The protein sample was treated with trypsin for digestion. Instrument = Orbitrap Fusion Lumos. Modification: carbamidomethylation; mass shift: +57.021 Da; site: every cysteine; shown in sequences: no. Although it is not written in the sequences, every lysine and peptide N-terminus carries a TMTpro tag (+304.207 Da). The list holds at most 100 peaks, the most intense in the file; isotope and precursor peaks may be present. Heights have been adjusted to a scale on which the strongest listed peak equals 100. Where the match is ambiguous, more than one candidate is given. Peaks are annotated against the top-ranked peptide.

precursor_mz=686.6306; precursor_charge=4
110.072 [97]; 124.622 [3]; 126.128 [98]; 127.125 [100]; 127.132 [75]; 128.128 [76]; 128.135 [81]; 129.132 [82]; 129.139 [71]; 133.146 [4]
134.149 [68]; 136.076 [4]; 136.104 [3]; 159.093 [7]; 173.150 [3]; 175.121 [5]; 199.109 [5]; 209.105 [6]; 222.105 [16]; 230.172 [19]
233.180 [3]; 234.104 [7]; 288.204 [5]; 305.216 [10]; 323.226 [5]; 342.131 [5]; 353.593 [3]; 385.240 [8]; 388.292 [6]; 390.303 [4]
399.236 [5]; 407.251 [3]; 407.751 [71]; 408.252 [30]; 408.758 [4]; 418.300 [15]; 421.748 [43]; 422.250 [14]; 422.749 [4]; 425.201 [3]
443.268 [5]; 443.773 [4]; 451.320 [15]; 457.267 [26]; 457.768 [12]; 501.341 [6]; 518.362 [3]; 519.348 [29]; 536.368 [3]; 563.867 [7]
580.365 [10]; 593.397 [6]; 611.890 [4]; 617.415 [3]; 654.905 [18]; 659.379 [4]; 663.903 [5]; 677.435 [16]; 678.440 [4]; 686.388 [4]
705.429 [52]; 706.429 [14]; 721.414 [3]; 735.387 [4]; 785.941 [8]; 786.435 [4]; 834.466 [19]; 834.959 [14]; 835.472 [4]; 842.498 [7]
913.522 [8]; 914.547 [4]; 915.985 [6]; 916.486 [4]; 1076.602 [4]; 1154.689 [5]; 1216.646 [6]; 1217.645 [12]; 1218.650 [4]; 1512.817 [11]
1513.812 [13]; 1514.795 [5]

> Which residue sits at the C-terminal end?
Residue: lysine (K).

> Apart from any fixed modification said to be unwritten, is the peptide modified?
No reportable modification.

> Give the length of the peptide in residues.
15 residues long.

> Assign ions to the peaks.
127.125 [reporter ion]; 126.128 [reporter ion]; 110.072 [imm. H]; 129.132 [reporter ion]; 128.135 [reporter ion]; 128.128 [reporter ion]; 127.132 [reporter ion]; 129.139 [reporter ion]; 134.149 [reporter ion]; 705.429 [b3+]; 421.748 [b4++]; 519.348 [b2+]; 457.267 [b5++]; 834.466 [y9++]; 654.905 [y6-H2O++]; 677.435 [a3+]; 451.320 [y1+]; 418.300 [b1+]; 422.250 [b4++ 13C]; 706.429 [b3+ 13C]; 457.768 [b5++ 13C]; 580.365 [y2+]; 305.216 [whole tag]; 785.941 [y8++]; 913.522 [b5+]; 159.093 [imm. W]; 842.498 [b4+]; 563.867 [y4++]; 209.105 [int HA]; 501.341 [b2-H2O+]; 915.985 [y10++]; 663.903 [y6++]; 342.131 [int PED]; 136.076 [imm. Y]; 1076.602 [b6+]; 916.486 [y10++ 13C]; 390.303 [a1+]; 422.749 [b4++ 13C2]; 133.146 [reporter ion]; 678.440 [a3+ 13C]; 721.414 [y7++]

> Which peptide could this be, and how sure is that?
LTWHAYPEDAENKEK, probability 0.99

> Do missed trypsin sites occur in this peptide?
Missed after K13; count 1.

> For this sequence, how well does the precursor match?
The computed m/z is 686.6272; the error is therefore +4.9 ppm.